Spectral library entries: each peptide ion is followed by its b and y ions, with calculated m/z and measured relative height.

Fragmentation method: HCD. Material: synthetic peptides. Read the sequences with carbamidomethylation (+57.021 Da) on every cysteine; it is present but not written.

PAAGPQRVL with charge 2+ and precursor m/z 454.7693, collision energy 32
- Peak: 740.441 / 100 y7
- Peak: 811.478 / 79 y8
- Peak: 169.097 / 45 b2
- Peak: 669.404 / 45 y6
- Peak: 612.383 / 22 y5
- Peak: 240.134 / 13 b3
- Peak: 297.156 / 6 b4
- Peak: 306.695 / 6 y5^2
- Peak: 339.688 / 5 b7^2
- Peak: 335.206 / 3 y6^2
- Peak: 387.271 / 3 y3
- Peak: 389.222 / 3 b8^2
- Peak: 515.330 / 3 y4
- Peak: 370.724 / 1 y7^2

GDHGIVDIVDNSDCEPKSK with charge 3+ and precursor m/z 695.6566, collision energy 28
- Peak: 807.400 / 100 b8
- Peak: 694.315 / 67 b7
- Peak: 1179.495 / 57 y10
- Peak: 459.293 / 54 y4
- Peak: 863.393 / 32 y7
- Peak: 950.425 / 27 y8
- Peak: 748.366 / 26 y6
- Peak: 906.468 / 26 b9
- Peak: 590.251 / 24 y10^2
- Peak: 480.220 / 23 b5
- Peak: 532.737 / 23 y9^2
- Peak: 803.375 / 23 y14^2
- Peak: 1064.468 / 23 y9
- Peak: 579.289 / 22 b6
- Peak: 639.785 / 22 y11^2
- Peak: 888.428 / 22 y16^2
- Peak: 234.145 / 20 y2
- Peak: 404.203 / 20 b8^2
- Peak: 1021.495 / 20 b10
- Peak: 147.113 / 19 y1
- Peak: 310.115 / 17 b3
- Peak: 367.136 / 13 b4
- Peak: 374.687 / 13 y6^2
- Peak: 475.716 / 7 y8^2
- Peak: 669.302 / 6 b13^2
- Peak: 347.661 / 5 b7^2
- Peak: 432.200 / 5 y7^2
- Peak: 453.738 / 5 b9^2
- Peak: 588.335 / 5 y5
- Peak: 611.789 / 5 b12^2
- Peak: 969.929 / 5 b18^2
- Peak: 1222.570 / 5 b12

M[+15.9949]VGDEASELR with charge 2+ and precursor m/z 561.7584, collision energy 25
- Peak: 876.406 / 100 y8
- Peak: 247.111 / 38 b2
- Peak: 575.315 / 23 y5
- Peak: 504.278 / 17 y4
- Peak: 704.357 / 14 y6
- Peak: 819.384 / 14 y7
- Peak: 288.203 / 11 y2
- Peak: 419.159 / 9 b4
- Peak: 304.133 / 8 b3
- Peak: 975.474 / 7 y9
- Peak: 548.202 / 6 b5
- Peak: 175.119 / 5 y1
- Peak: 417.246 / 5 y3
- Peak: 619.239 / 3 b6
- Peak: 835.314 / 1 b8

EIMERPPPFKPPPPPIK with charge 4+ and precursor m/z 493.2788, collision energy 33
- Peak: 373.234 / 100 y7^2
- Peak: 745.461 / 63 y7
- Peak: 551.355 / 61 y5
- Peak: 648.408 / 49 y6
- Peak: 454.302 / 48 y4
- Peak: 357.250 / 27 y3
- Peak: 147.113 / 26 y1
- Peak: 324.708 / 20 y6^2
- Peak: 576.660 / 17 y15^3
- Peak: 607.868 / 13 y11^2
- Peak: 559.342 / 10 y10^2
- Peak: 532.980 / 9 y14^3
- Peak: 276.181 / 8 y5^2
- Peak: 243.134 / 6 b2
- Peak: 437.281 / 6 y8^2
- Peak: 260.197 / 5 y2
- Peak: 656.395 / 5 y12^2
- Peak: 405.581 / 2 y11^3
- Peak: 437.932 / 2 y12^3
- Peak: 489.966 / 2 y13^3
- Peak: 613.324 / 2 b10^2
- Peak: 873.556 / 2 y8
- Peak: 659.318 / 1 b5
- Peak: 756.371 / 1 b6
- Peak: 1097.545 / 1 b9
- Peak: 1117.677 / 1 y10

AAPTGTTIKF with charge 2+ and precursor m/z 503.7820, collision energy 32
- Peak: 432.745 / 100 y8^2
- Peak: 767.430 / 44 y7
- Peak: 864.483 / 38 y8
- Peak: 294.181 / 34 y2
- Peak: 666.382 / 34 y6
- Peak: 166.086 / 31 y1
- Peak: 143.081 / 20 b2
- Peak: 240.134 / 7 b3
- Peak: 508.313 / 6 y4
- Peak: 407.265 / 5 y3
- Peak: 468.263 / 3 y9^2
- Peak: 609.361 / 3 y5

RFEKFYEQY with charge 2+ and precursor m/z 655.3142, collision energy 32
- Peak: 1000.489 / 100 b7
- Peak: 182.081 / 73 y1
- Peak: 871.446 / 56 b6
- Peak: 433.219 / 49 b3
- Peak: 708.383 / 46 b5
- Peak: 561.314 / 43 b4
- Peak: 564.777 / 39 b8^2
- Peak: 310.140 / 29 y2
- Peak: 500.748 / 26 b7^2
- Peak: 436.227 / 11 b6^2
- Peak: 304.177 / 7 b2
- Peak: 354.695 / 7 b5^2

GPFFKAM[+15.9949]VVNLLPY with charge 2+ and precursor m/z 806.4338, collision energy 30
- Peak: 279.134 / 100 y2
- Peak: 1333.734 / 13 b12
- Peak: 610.828 / 11 b11^2
- Peak: 554.286 / 8 b10^2
- Peak: 1220.650 / 6 b11
- Peak: 894.454 / 5 b8
- Peak: 1107.566 / 5 b10
- Peak: 392.218 / 4 y3
- Peak: 993.523 / 4 b9
- Peak: 577.313 / 3 b5
- Peak: 795.386 / 3 b7
- Peak: 155.081 / 2 b2
- Peak: 302.150 / 2 b3
- Peak: 447.731 / 2 b8^2
- Peak: 449.218 / 2 b4
- Peak: 497.265 / 2 b9^2
- Peak: 648.350 / 2 b6

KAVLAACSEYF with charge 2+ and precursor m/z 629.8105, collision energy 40
- Peak: 166.086 / 100 y1
- Peak: 483.329 / 51 b5
- Peak: 329.150 / 38 y2
- Peak: 554.366 / 30 b6
- Peak: 412.292 / 28 b4
- Peak: 299.208 / 23 b3
- Peak: 930.471 / 12 b9
- Peak: 714.397 / 11 b7
- Peak: 200.139 / 9 b2
- Peak: 801.429 / 9 b8
- Peak: 277.687 / 5 b6^2

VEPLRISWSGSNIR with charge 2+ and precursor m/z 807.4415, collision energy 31
- Peak: 693.386 / 100 y12^2
- Peak: 175.119 / 16 y1
- Peak: 1019.527 / 11 y9
- Peak: 906.443 / 10 y8
- Peak: 229.118 / 7 b2
- Peak: 595.356 / 5 b5
- Peak: 633.331 / 5 y6
- Peak: 819.411 / 4 y7
- Peak: 1326.680 / 4 b12
- Peak: 546.299 / 3 y5
- Peak: 1439.764 / 3 b13
- Peak: 288.203 / 2 y2
- Peak: 588.318 / 2 y10^2
- Peak: 708.440 / 2 b6
- Peak: 757.907 / 2 y13^2
- Peak: 795.472 / 2 b7
- Peak: 1212.637 / 2 b11
- Peak: 326.171 / 1 b3
- Peak: 981.552 / 1 b8